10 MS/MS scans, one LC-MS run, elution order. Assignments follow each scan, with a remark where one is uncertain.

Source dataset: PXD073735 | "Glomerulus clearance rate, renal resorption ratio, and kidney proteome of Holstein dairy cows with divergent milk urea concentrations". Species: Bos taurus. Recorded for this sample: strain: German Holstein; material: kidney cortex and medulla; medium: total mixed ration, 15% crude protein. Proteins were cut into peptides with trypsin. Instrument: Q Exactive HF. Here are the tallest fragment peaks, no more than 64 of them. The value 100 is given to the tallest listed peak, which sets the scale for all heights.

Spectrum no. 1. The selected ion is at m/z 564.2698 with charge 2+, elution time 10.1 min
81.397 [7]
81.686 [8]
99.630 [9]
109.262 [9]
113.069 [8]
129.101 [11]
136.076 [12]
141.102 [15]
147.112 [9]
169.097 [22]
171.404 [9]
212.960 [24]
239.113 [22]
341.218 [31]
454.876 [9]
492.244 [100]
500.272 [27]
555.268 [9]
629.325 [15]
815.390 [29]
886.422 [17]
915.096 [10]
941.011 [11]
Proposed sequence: no reliable match

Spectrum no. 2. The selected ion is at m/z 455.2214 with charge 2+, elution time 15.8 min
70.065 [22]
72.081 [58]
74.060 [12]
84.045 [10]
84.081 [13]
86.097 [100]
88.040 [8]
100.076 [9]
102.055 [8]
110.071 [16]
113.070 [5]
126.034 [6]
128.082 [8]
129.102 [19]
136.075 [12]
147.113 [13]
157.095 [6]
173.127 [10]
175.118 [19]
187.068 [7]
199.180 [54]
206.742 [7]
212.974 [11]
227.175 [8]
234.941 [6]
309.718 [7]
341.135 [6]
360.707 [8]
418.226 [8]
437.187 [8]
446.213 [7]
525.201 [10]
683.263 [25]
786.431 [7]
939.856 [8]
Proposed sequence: not identified

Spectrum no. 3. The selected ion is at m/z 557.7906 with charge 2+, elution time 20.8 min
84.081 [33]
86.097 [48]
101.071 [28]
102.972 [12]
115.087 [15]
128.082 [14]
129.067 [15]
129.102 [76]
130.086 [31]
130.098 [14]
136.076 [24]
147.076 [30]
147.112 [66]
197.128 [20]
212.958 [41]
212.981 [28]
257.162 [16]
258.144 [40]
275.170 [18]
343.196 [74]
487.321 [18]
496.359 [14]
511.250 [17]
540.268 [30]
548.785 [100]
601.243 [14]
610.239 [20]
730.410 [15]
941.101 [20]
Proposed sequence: not identified

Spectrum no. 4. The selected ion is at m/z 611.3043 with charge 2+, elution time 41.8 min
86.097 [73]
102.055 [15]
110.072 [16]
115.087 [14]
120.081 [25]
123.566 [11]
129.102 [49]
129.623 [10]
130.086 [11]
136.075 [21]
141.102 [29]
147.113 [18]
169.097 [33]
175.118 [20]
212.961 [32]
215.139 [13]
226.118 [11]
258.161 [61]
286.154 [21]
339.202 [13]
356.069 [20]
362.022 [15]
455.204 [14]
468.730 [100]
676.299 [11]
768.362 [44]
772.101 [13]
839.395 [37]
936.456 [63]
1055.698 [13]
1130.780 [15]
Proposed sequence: WVPAGGSTGFSR, highly likely
Backbone bonds with an ion: 4 of 11 | Species: Bos taurus
Assigned peaks: 468.730 = y10^2; 936.456 = y10; 258.161 = a2; 768.362 = y8; 839.395 = y9; 169.097 = internal-PA; 141.102 = internal-PA-CO; 120.081 = Imm-F; 286.154 = b2; 175.118 = y1; 226.118 = internal-PAG

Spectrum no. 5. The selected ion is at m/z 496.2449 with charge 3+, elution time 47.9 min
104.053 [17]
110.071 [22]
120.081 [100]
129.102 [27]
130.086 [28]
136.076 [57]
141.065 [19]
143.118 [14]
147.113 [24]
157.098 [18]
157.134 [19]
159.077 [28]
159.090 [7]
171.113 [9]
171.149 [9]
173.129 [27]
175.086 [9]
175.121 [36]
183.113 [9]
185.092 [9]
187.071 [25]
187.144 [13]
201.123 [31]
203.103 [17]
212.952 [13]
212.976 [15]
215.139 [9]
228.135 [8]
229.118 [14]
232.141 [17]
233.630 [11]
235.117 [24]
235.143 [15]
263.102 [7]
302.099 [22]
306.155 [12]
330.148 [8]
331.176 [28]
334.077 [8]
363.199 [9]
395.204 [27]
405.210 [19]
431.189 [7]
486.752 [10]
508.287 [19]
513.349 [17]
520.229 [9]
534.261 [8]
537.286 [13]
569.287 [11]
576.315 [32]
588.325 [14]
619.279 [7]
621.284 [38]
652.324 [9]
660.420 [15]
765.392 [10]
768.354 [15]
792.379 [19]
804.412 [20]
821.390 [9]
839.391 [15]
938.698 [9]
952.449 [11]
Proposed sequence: none found

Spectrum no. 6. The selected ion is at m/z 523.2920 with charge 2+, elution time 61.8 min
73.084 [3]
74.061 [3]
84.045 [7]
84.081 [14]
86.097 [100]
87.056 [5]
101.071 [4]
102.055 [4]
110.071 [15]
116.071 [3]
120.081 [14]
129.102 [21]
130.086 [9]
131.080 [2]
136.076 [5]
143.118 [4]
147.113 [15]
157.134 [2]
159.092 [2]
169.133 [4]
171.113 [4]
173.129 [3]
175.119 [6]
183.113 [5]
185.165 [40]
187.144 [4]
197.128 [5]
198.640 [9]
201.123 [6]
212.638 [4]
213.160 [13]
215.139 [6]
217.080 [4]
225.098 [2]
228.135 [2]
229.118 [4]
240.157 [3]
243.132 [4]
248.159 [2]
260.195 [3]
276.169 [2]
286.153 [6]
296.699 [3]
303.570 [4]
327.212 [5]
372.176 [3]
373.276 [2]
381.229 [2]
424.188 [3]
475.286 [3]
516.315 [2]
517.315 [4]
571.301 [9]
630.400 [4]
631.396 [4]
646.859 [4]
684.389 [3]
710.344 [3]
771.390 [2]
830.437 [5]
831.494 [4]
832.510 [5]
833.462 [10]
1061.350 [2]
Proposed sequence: ERERIQSK, more likely than not
Assigned peaks: 86.097 = Imm-L/I; 129.102 = y1-H2O; 147.113 = y1; 84.081 = Imm-K-NH3; 130.086 = y1-NH3; 571.301 = b4; 84.045 = Imm-E-H2O; 286.153 = b2; 102.055 = a1; 631.396 = y5; 101.071 = Imm-Q; 475.286 = y4; 684.389 = b5

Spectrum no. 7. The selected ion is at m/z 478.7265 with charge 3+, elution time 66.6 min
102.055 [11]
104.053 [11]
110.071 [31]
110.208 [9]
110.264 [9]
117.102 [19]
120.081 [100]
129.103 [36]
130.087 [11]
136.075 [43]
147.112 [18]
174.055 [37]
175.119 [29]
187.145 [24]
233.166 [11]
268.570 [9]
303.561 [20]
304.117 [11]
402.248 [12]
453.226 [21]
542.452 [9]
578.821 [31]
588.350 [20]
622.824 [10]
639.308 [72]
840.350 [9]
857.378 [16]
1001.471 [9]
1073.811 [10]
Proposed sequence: no reliable match

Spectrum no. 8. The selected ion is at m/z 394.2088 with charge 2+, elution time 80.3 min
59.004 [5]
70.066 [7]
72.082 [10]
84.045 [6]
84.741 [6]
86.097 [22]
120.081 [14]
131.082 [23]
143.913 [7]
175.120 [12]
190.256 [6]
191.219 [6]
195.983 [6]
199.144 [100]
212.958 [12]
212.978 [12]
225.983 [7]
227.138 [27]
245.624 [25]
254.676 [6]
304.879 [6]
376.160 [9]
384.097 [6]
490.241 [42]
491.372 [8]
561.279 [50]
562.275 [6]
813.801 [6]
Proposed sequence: no confident match

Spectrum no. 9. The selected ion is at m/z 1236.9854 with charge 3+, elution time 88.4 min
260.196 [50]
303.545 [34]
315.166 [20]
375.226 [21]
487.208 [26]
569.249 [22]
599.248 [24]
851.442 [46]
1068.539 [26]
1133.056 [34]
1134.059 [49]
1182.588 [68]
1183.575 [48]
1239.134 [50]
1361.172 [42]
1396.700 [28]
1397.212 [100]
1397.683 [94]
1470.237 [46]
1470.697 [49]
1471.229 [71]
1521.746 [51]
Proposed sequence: no confident match

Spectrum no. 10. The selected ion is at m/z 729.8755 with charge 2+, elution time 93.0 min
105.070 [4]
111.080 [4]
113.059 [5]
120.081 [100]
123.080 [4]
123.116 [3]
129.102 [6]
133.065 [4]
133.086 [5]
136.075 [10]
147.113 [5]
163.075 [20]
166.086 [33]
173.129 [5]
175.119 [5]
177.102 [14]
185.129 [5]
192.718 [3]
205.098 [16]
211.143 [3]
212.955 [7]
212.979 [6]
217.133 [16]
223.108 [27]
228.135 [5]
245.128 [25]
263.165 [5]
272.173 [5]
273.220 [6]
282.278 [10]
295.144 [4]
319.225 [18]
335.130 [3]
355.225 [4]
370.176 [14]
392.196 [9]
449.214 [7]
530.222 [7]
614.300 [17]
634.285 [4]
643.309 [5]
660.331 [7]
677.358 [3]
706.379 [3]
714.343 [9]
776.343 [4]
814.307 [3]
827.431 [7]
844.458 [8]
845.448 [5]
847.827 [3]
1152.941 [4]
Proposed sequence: no peptide assigned